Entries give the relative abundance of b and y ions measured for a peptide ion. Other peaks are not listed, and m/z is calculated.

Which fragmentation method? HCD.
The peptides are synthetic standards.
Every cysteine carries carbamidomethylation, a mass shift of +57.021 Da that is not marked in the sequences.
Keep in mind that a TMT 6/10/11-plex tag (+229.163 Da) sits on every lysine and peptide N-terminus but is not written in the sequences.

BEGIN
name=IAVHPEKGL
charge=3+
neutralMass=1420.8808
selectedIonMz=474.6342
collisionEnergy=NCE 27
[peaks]
* 325.713 [16%] [b4++]
* 343.254 [2%] [b1]
* 386.742 [100%] [y5++]
* 414.291 [5%] [b2]
* 438.761 [5%] [b6++]
* 455.271 [4%] [y6++]
* 513.360 [37%] [b3]
* 540.324 [1%] [y8++]
* 546.381 [12%] [y3]
* 650.419 [36%] [b4]
* 675.424 [6%] [y4]
* 772.477 [24%] [y5]
END

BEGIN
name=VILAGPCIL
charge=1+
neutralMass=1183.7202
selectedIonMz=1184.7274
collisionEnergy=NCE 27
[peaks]
* 329.239 [17%] [b1]
* 442.323 [33%] [b2]
* 502.269 [9%] [y4]
* 555.407 [66%] [b3]
* 559.291 [4%] [y5]
* 626.444 [100%] [b4]
* 630.328 [6%] [y6]
* 683.465 [67%] [b5]
* 743.412 [9%] [y7]
* 780.518 [1%] [b6]
* 856.496 [9%] [y8]
* 940.549 [18%] [b7]
* 1053.633 [42%] [b8]
END

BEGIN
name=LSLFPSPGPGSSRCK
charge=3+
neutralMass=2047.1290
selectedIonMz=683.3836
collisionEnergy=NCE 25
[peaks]
* 343.254 [53%] [b1]
* 376.276 [12%] [y1]
* 430.286 [18%] [b2]
* 510.777 [8%] [y7++]
* 536.306 [7%] [y2]
* 543.370 [31%] [b3]
* 587.814 [39%] [y9++]
* 631.330 [7%] [y10++]
* 679.856 [100%] [y11++]
* 690.439 [67%] [b4]
* 753.390 [52%] [y12++]
* 756.922 [9%] [b13++]
* 809.932 [17%] [y13++]
* 853.448 [91%] [y14++]
* 874.524 [34%] [b6]
* 1028.598 [5%] [b8]
* 1077.567 [7%] [y8]
* 1174.620 [6%] [y9]
* 1358.705 [5%] [y11]
END

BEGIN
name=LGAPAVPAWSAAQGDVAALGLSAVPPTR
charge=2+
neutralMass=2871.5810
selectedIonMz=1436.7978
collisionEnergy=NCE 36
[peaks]
* 175.119 [3%] [y1]
* 343.254 [15%] [b1]
* 373.219 [2%] [y3]
* 400.276 [29%] [b2]
* 470.272 [43%] [y4]
* 471.313 [70%] [b3]
* 568.366 [9%] [b4]
* 569.341 [6%] [y5]
* 639.403 [100%] [b5]
* 727.410 [6%] [y7]
* 738.471 [91%] [b6]
* 835.524 [2%] [b7]
* 840.494 [3%] [y8]
* 897.515 [12%] [y9]
* 906.561 [10%] [b8]
* 1010.599 [7%] [y10]
* 1081.636 [8%] [y11]
* 1092.640 [5%] [b9]
* 1152.674 [11%] [y12]
* 1179.672 [4%] [b10]
* 1250.709 [5%] [b11]
* 1251.742 [41%] [y13]
* 1321.747 [4%] [b12]
* 1366.769 [5%] [y14]
* 1423.790 [15%] [y15]
* 1449.805 [2%] [b13]
* 1551.849 [8%] [y16]
* 1621.854 [4%] [b15]
* 1622.886 [11%] [y17]
* 1693.923 [7%] [y18]
* 1780.955 [13%] [y19]
* 1967.035 [4%] [y20]
END

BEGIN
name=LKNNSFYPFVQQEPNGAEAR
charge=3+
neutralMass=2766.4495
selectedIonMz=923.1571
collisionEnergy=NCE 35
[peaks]
* 175.119 [10%] [y1]
* 246.156 [16%] [y2]
* 343.254 [6%] [b1]
* 350.760 [2%] [b2++]
* 357.680 [3%] [y7++]
* 375.199 [3%] [y3]
* 407.781 [2%] [b3++]
* 446.236 [2%] [y4]
* 464.803 [13%] [b4++]
* 486.231 [1%] [y9++]
* 503.257 [6%] [y5]
* 508.319 [56%] [b5++]
* 581.853 [89%] [b6++]
* 617.300 [4%] [y6]
* 663.385 [100%] [b7++]
* 700.512 [3%] [b2]
* 711.911 [10%] [b8++]
* 714.353 [73%] [y7]
* 721.855 [4%] [y13++]
* 785.445 [28%] [b9++]
* 814.555 [2%] [b3]
* 834.979 [9%] [b10++]
* 843.396 [18%] [y8]
* 899.009 [6%] [b11++]
* 928.598 [6%] [b4]
* 963.038 [2%] [b12++]
* 971.454 [24%] [y9]
* 1015.630 [12%] [b5]
* 1027.559 [3%] [b13++]
* 1099.513 [35%] [y10]
* 1162.698 [25%] [b6]
* 1198.581 [23%] [y11]
* 1213.109 [1%] [y19++]
* 1297.176 [2%] [b19++]
* 1325.762 [27%] [b7]
* 1345.650 [14%] [y12]
* 1442.702 [51%] [y13]
* 1569.883 [3%] [b9]
* 1605.766 [7%] [y14]
* 1668.951 [2%] [b10]
* 1752.834 [1%] [y15]
END

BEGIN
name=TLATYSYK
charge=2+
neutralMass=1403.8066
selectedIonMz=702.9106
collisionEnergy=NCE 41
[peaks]
* 331.218 [100%] [b1]
* 376.276 [83%] [y1]
* 444.302 [78%] [b2]
* 515.339 [78%] [b3]
* 539.339 [55%] [y2]
* 616.387 [69%] [b4]
* 626.371 [71%] [y3]
* 779.450 [30%] [b5]
* 789.434 [35%] [y4]
* 866.482 [28%] [b6]
* 890.482 [35%] [y5]
* 961.519 [39%] [y6]
* 1029.545 [7%] [b7]
* 1074.603 [18%] [y7]
END

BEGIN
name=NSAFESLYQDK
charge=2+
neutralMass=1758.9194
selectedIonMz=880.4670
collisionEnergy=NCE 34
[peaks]
* 344.213 [29%] [b1]
* 376.276 [100%] [y1]
* 431.245 [26%] [b2]
* 491.303 [21%] [y2]
* 502.282 [32%] [b3]
* 619.361 [23%] [y3]
* 649.351 [23%] [b4]
* 778.393 [29%] [b5]
* 782.425 [25%] [y4]
* 865.425 [26%] [b6]
* 895.509 [10%] [y5]
* 978.509 [15%] [b7]
* 982.541 [16%] [y6]
* 1111.583 [8%] [y7]
* 1141.573 [10%] [b8]
* 1258.652 [7%] [y8]
* 1269.631 [4%] [b9]
* 1329.689 [4%] [y9]
* 1384.658 [13%] [b10]
* 1416.721 [4%] [y10]
END

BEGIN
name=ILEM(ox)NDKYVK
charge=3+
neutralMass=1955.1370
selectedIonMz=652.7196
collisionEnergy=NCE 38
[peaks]
* 343.254 [52%] [b1]
* 376.276 [43%] [y1]
* 456.338 [25%] [b2]
* 475.344 [21%] [y2]
* 498.336 [100%] [y4++]
* 555.850 [7%] [y5++]
* 585.381 [26%] [b3]
* 612.871 [14%] [y6++]
* 638.407 [18%] [y3]
* 659.876 [2%] [b7++]
* 686.389 [3%] [y7++]
* 732.416 [3%] [b4]
* 741.407 [2%] [b8++]
* 750.910 [2%] [y8++]
* 790.942 [3%] [b9++]
* 807.452 [5%] [y9++]
* 961.486 [4%] [b6]
* 995.665 [2%] [y4]
* 1224.735 [1%] [y6]
* 1580.876 [5%] [b9]
END

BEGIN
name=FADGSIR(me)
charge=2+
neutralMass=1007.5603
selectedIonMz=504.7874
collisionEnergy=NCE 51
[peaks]
* 189.135 [100%] [y1]
* 302.219 [7%] [y2]
* 377.239 [32%] [b1]
* 389.251 [1%] [y3]
* 446.272 [39%] [y4]
* 448.276 [19%] [b2]
* 561.299 [3%] [y5]
* 563.303 [42%] [b3]
* 620.324 [22%] [b4]
* 632.336 [3%] [y6]
* 707.356 [4%] [b5]
END

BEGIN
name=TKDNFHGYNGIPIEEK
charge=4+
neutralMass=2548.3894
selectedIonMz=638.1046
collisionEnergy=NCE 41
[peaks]
* 331.218 [7%] [b1]
* 344.742 [1%] [b2++]
* 376.276 [67%] [y1]
* 401.229 [20%] [b6+++]
* 402.255 [37%] [b3++]
* 420.236 [39%] [b7+++]
* 422.753 [8%] [y5++]
* 459.276 [44%] [b4++]
* 474.591 [6%] [b8+++]
* 505.318 [45%] [y2]
* 512.605 [17%] [b9+++]
* 531.612 [37%] [b10+++]
* 532.811 [100%] [b5++]
* 601.340 [50%] [b6++]
* 629.851 [49%] [b7++]
* 634.361 [95%] [y3]
* 711.383 [11%] [b8++]
* 747.445 [31%] [y4]
* 768.404 [28%] [b9++]
* 796.915 [35%] [b10++]
* 803.503 [11%] [b3]
* 844.498 [65%] [y5]
* 917.546 [10%] [b4]
* 1064.614 [9%] [b5]
* 1201.673 [2%] [b6]
END

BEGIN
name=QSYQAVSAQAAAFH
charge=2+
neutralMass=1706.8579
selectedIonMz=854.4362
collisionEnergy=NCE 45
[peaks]
* 156.077 [100%] [y1]
* 303.145 [12%] [y2]
* 358.180 [2%] [y7++]
* 358.229 [25%] [b1]
* 374.182 [3%] [y3]
* 445.261 [26%] [b2]
* 608.324 [29%] [b3]
* 736.383 [52%] [b4]
* 807.420 [44%] [b5]
* 906.488 [14%] [b6]
* 993.520 [7%] [b7]
* 1064.557 [2%] [b8]
* 1192.616 [1%] [b9]
END

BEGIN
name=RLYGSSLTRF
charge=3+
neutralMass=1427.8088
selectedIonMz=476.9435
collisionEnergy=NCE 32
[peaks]
* 166.086 [27%] [y1]
* 193.639 [32%] [b1++]
* 250.181 [8%] [b2++]
* 268.663 [5%] [y4++]
* 312.179 [3%] [y5++]
* 322.187 [7%] [y2]
* 331.713 [9%] [b3++]
* 360.224 [11%] [b4++]
* 386.271 [5%] [b1]
* 403.740 [16%] [b5++]
* 423.235 [67%] [y3]
* 447.256 [72%] [b6++]
* 503.798 [100%] [b7++]
* 536.319 [56%] [y4]
* 554.322 [81%] [b8++]
* 623.351 [78%] [y5]
* 710.383 [44%] [y6]
* 767.405 [67%] [y7]
* 806.472 [2%] [b5]
* 893.504 [12%] [b6]
* 930.468 [22%] [y8]
* 1006.588 [5%] [b7]
* 1043.552 [9%] [y9]
END

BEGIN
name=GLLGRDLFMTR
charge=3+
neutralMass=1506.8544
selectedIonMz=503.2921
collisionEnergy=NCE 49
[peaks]
* 175.119 [99%] [y1]
* 276.167 [17%] [y2]
* 287.192 [61%] [b1]
* 363.745 [11%] [b5++]
* 400.276 [100%] [b2]
* 407.207 [30%] [y3]
* 421.258 [90%] [b6++]
* 477.800 [22%] [b7++]
* 513.360 [39%] [b3]
* 551.335 [17%] [b8++]
* 554.276 [33%] [y4]
* 554.800 [4%] [y9++]
* 570.381 [19%] [b4]
* 616.855 [3%] [b9++]
* 667.360 [38%] [y5]
* 782.387 [16%] [y6]
END